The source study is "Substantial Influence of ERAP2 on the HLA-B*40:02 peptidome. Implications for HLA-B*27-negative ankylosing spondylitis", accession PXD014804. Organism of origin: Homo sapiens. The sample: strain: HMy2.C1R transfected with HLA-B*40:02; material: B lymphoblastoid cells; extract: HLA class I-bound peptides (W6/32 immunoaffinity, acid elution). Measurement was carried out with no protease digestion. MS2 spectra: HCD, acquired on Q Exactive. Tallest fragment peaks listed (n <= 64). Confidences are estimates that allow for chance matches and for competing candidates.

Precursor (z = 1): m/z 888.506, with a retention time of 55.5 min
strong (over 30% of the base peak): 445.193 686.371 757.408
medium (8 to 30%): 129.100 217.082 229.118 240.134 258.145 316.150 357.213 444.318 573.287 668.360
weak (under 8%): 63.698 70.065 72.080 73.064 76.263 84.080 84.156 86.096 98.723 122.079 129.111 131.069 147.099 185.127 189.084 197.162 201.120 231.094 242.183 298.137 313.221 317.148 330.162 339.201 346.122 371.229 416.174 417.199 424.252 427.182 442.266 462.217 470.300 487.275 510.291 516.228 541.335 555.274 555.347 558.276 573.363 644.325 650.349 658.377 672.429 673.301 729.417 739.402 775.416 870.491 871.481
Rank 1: SEVEKIAL
ID confidence: secure, 99%
Mods: none
Elemental formula: C39H69N9O14
Monoisotopic mass: 887.4964 Da
Intensity explained: 83%
Taxon: Homo sapiens
Measured neutral mass: 887.499 Da
Order taken from the database: S1-E2
Assigned peaks: 444.318 [y_4] | 573.363 [y_5] | 672.429 [y_6] | 217.082 [b_2] | 316.150 [b_3] | 445.193 [b_4] | 573.287 [b_5] | 686.371 [b_6] | 757.408 [b_7] | 185.127 [y_2-H2O] | 555.347 [y_5-H2O] | 427.182 [b_4-H2O] | 555.274 [b_5-H2O] | 668.360 [b_6-H2O] | 739.402 [b_7-H2O] | 189.084 [a_2] | 417.199 [a_4] | 658.377 [a_6] | 729.417 [a_7] | 870.491 [parent-H2O] | 871.481 [parent-NH3] | 229.118 [internal-EV] | 240.134 [internal-EK-H2O] | 258.145 [internal-EK] | 313.221 [internal-KIA] | 339.201 [internal-VEK-H2O] | 357.213 [internal-VEK] | 371.229 [internal-EKI] | 442.266 [internal-EKIA] | 470.300 [internal-VEKI] | 72.080 [Imm-V] | 84.080 [Imm-K-NH3] | 86.096 [Imm-L/I]